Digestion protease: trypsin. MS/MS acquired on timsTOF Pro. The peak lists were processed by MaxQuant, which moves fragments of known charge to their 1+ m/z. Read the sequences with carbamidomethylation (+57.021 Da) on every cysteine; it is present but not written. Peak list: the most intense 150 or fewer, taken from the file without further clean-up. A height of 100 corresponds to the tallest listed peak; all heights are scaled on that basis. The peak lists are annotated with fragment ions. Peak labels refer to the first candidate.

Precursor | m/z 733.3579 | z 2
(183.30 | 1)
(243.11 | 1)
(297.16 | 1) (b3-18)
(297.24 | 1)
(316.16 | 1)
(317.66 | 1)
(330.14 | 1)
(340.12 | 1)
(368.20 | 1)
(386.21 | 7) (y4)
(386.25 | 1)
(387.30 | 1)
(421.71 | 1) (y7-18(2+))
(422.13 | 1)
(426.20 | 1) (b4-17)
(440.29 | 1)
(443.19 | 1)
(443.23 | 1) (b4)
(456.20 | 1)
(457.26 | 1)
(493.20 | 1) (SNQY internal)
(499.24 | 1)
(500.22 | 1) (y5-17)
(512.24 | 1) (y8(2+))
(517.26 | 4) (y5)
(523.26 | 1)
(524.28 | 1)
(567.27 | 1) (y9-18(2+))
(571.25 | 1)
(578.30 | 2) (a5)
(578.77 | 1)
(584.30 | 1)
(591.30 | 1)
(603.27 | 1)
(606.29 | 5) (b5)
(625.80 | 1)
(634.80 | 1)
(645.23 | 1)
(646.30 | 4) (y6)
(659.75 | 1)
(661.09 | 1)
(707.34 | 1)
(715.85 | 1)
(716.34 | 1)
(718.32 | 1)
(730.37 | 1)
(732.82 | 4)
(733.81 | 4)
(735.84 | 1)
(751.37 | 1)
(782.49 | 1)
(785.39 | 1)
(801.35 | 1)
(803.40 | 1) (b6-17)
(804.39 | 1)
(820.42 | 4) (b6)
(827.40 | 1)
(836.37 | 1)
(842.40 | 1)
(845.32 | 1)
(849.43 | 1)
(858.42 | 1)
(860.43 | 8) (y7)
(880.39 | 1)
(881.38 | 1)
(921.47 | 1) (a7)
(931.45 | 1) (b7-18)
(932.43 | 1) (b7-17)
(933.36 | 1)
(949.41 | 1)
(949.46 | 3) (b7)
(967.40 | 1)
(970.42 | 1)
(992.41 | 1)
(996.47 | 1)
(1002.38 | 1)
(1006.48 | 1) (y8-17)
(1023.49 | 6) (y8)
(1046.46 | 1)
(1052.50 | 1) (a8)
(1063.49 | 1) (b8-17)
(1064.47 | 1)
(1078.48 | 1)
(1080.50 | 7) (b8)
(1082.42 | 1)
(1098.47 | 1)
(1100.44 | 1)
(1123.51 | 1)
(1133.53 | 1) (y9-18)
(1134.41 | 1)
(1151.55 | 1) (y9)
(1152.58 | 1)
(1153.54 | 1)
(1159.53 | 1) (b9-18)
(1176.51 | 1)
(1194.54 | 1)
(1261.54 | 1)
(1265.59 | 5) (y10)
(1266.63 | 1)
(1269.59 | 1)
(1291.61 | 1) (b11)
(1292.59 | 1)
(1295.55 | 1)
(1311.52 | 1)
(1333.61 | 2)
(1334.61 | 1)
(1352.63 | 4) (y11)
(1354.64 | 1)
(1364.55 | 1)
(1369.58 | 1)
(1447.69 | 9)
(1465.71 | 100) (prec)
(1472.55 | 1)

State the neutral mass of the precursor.
1464.701 Da [(m/z − 1.00728) × 2].

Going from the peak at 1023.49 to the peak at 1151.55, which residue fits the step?
Gap: 128.06 | Match: glutamine (Q) | Residue mass: 128.06

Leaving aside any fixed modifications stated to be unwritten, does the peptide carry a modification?
Modified: yes (hydroxyisobutyrylation on K6).

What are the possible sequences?
ISNQYK[+86.0368]EMPGGR, 90%

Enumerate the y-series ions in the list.
y4, y5, y6, y7, y8, y9, y10 and y11.

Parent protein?
Dipeptidyl peptidase 4 (Dpp4, P28843), residues 412 to 423.

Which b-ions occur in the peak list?
b4, b5, b6, b7, b8 and b11.